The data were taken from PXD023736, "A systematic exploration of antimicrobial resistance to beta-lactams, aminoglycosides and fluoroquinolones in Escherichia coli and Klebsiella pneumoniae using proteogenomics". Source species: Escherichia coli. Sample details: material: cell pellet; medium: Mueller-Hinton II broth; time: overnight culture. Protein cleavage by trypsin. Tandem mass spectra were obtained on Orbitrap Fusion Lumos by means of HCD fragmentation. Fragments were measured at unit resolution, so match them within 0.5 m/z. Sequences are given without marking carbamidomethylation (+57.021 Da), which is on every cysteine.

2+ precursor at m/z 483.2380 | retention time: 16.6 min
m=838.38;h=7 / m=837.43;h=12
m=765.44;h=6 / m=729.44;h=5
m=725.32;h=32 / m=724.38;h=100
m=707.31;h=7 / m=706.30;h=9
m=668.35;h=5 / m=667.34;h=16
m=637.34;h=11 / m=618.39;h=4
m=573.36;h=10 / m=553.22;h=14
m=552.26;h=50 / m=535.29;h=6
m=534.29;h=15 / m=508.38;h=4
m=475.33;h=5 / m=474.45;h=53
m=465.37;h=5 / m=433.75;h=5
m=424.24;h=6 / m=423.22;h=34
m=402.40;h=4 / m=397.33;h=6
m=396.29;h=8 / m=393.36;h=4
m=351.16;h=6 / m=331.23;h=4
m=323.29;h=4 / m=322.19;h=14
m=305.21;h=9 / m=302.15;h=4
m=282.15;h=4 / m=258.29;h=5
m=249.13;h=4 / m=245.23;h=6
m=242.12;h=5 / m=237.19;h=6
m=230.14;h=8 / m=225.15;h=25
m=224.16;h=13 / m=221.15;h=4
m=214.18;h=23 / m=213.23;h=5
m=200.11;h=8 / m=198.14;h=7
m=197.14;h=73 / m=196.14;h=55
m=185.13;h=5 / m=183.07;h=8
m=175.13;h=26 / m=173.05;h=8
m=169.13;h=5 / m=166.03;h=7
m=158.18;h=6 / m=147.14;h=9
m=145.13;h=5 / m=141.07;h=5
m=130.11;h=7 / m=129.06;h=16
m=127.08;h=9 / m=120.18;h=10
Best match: QLGDETFR [99%]
Molecular formula: C41H64N12O15
Calculated monoisotopic mass: 964.4614 Da
Intensity explained: 58%
Backbone bonds with an ion: 7 of 7
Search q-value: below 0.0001
Taxon: Escherichia coli
Fragment assignments: 120.18 = imm(F), 158.18 = y(1)-17, 175.13 = y(1), 214.18 = a(2), 224.16 = b(2)-18, 225.15 = b(2)-17, 242.12 = b(2), 282.15 = b(3)-17, 305.21 = y(2)-17, 322.19 = y(2), 396.29 = b(4)-18, 423.22 = y(3), 424.24 = y(3) 13C, 474.45 = precursor-18(2+), 534.29 = y(4)-18, 552.26 = y(4), 553.22 = y(4) 13C, 667.34 = y(5), 668.35 = y(5) 13C, 706.30 = y(6)-18, 724.38 = y(6), 725.32 = y(6) 13C, 837.43 = y(7), 838.38 = y(7) 13C